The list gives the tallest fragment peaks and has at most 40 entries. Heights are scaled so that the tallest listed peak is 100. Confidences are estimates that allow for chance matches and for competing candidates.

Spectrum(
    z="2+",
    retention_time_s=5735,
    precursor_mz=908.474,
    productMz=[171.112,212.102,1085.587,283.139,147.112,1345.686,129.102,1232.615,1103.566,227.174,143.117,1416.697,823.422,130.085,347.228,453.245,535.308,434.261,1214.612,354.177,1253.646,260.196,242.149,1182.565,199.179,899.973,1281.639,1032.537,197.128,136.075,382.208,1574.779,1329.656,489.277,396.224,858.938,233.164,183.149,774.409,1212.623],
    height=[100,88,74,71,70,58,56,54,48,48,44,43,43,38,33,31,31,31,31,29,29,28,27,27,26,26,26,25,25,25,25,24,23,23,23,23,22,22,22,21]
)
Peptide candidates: no confident match
Precursor neutral mass: 1814.933 Da

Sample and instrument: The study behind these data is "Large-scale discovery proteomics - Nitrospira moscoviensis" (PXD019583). The analysed material came from Nitrospira moscoviensis. Experimental condition: run type: fraction series; strain: M-1; genome: NZ_CP011801.1; material: cells; medium: NOB mineral salts medium with nitrite; setting: membrane bioreactor, steady state; extract: soluble protein fraction, high pH reversed-phase fractionated; fraction: high pH fraction 7. Proteolysis: trypsin. The spectra were recorded on Q Exactive.